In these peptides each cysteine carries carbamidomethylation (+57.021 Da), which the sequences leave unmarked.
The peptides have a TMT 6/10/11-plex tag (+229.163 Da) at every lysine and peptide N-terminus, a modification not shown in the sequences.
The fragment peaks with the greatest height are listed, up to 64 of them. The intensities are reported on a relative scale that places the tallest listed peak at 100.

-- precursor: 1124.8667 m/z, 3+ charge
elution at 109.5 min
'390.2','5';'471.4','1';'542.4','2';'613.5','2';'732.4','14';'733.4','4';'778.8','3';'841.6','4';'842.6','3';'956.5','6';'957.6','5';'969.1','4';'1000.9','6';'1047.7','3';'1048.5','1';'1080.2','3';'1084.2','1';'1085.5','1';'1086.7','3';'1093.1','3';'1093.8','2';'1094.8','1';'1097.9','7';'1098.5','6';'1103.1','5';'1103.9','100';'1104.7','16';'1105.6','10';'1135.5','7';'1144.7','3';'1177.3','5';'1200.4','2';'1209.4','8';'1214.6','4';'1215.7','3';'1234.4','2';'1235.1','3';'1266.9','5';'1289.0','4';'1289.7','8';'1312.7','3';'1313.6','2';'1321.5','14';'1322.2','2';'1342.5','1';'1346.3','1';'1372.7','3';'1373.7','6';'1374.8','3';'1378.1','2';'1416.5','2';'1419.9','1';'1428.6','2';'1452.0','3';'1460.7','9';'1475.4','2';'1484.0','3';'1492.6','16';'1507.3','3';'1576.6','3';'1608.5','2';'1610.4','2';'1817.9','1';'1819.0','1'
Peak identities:
390.2  y4
732.4  y8
1373.7  y15
1817.9  y19
1080.2  y23++
1144.7  y24++ +E
1209.4  y25++ +E
1266.9  y26++ +D
1452.0  y30++
471.4  b2 +LQ
542.4  b3 +A
613.5  b4 +A
841.6  b6 +LD
956.5  b7 +D
1214.6  b9 +EE
1321.5  b24++
1492.6  b28++
733.4  y8 isotope
957.6  b7 isotope
1215.7  b9 isotope
1374.8  y15 isotope
1819.0  y19 isotope
First choice: LQAALDDEEAGGRPAM[+15.9949]EPGN[+0.9840]GSLDLGGDSAGR
Match probability: 40%
Other candidates: none in contention

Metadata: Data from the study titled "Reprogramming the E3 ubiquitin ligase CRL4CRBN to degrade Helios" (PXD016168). The sample under study is from Homo sapiens. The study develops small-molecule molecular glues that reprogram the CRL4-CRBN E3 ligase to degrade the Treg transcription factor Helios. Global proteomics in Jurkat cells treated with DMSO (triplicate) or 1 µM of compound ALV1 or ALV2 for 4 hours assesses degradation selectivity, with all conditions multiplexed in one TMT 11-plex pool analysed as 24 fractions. Experimental condition: run type: fraction series; strain: Jurkat; material: cells; health: T-cell acute lymphoblastic leukemia cell line; time: 4 hours; tmt channels: vehicle (DMSO) x3, ALV1 1 µM, ALV2 1 µM; fraction: 20. The digesting enzyme was trypsin. Fragmentation by CID; spectra measured on Orbitrap Fusion Lumos. Fragments were measured at unit resolution, so match them within 0.5 m/z.